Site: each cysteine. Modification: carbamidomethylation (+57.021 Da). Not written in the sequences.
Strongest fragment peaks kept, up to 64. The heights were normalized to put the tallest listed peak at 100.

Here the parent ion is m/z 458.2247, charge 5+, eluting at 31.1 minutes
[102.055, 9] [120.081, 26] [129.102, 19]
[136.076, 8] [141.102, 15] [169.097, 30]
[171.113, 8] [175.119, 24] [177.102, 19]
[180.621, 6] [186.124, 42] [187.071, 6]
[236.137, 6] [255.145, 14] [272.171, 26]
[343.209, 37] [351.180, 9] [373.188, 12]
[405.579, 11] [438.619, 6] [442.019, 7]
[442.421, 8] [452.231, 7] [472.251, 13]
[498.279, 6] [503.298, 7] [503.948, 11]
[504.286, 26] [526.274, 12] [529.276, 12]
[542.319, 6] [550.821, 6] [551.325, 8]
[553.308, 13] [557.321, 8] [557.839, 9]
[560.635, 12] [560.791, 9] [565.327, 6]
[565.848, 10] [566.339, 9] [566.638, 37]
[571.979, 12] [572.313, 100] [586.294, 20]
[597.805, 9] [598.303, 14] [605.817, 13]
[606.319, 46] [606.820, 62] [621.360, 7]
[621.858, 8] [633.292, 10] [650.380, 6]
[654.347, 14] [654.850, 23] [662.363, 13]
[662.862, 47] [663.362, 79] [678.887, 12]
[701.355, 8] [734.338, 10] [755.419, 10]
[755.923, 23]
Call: IRITDNM[+15.9949]FCAGYKPDEGKR
ID confidence: 0.60
Fragment matches:
[102.055, 9][immonium E] [120.081, 26][immonium F] [129.102, 19][?]
[136.076, 8][immonium Y] [141.102, 15][?] [169.097, 30][?]
[171.113, 8][?] [175.119, 24][y1] [177.102, 19][?]
[180.621, 6][y3^2] [186.124, 42][?] [187.071, 6][?]
[236.137, 6][y4-H2O^2] [255.145, 14][?] [272.171, 26][?]
[343.209, 37][y3-NH3] [351.180, 9][y6^2] [373.188, 12][?]
[405.579, 11][?] [438.619, 6][?] [442.019, 7][?]
[442.421, 8][?] [452.231, 7][?] [472.251, 13][y4-NH3]
[498.279, 6][?] [503.298, 7][?] [503.948, 11][?]
[504.286, 26][?] [526.274, 12][?] [529.276, 12][?]
[542.319, 6][?] [550.821, 6][?] [551.325, 8][?]
[553.308, 13][?] [557.321, 8][?] [557.839, 9][?]
[560.635, 12][?] [560.791, 9][y10^2] [565.327, 6][?]
[565.848, 10][?] [566.339, 9][?] [566.638, 37][?]
[571.979, 12][?] [572.313, 100][?] [586.294, 20][y5-H2O]
[597.805, 9][?] [598.303, 14][?] [605.817, 13][?]
[606.319, 46][?] [606.820, 62][?] [621.360, 7][?]
[621.858, 8][?] [633.292, 10][?] [650.380, 6][?]
[654.347, 14][?] [654.850, 23][?] [662.363, 13][?]
[662.862, 47][?] [663.362, 79][?] [678.887, 12][?]
[701.355, 8][y6] [734.338, 10][?] [755.419, 10][?]
[755.923, 23][?]

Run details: The sample analysed here came from Homo sapiens. Recorded for this sample: material: synovial fluid; clinical group: knee osteoarthritis. Proteins were proteolysed with trypsin. The spectra come from Q Exactive HF-X, and fragmentation was by HCD.